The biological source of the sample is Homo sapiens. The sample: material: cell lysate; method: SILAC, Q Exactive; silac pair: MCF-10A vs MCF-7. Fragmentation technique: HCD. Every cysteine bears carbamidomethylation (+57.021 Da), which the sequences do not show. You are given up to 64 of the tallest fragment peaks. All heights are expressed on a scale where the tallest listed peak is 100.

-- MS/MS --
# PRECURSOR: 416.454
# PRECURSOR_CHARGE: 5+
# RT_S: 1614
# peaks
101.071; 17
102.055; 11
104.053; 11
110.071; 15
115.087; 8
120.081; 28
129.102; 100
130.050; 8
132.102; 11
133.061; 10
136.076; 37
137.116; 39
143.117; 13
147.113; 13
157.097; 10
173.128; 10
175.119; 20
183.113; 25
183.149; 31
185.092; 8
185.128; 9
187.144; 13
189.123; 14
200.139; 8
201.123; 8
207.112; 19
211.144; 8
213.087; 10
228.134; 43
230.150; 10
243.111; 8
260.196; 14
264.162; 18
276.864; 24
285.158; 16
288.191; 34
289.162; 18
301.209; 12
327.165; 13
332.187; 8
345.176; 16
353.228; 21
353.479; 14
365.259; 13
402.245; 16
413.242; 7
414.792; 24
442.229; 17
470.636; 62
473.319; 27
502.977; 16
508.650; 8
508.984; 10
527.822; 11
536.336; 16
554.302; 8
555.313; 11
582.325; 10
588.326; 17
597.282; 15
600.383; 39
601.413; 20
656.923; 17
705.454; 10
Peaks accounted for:
- 175.12: y1
- 473.32: y4
- 601.41: y5
- 301.21: y5²⁺
- 365.26: y6²⁺
- 414.79: y7²⁺
- 276.86: y7³⁺
- 536.34: y9²⁺
- 600.38: y10²⁺
- 656.92: y11²⁺
- 705.45: y12²⁺
- 470.64: y12³⁺
- 508.65: y13³⁺
- 230.15: b2
- 345.18: b3
- 442.23: b4
- 555.31: b5
- 200.14: y3-NH3²⁺
- 527.82: y9-NH3²⁺
- 327.17: b3-H2O
- 582.33: internal PIKQD
- 101.07: imm(Q)
- 508.98: y13³⁺+i
Best hit: TKDPLNPIKQDVKKGKLR - 0.99
Modified residues: none | Elemental formula: C92H164N28O26 | Monoisotopic mass: 2077.2372 Da | Share of listed intensity explained: 36% | Source protein: Inorganic pyrophosphatase (PPA1, Q15181) | Protein positions: 62-79 | Measured neutral mass: 2077.234 Da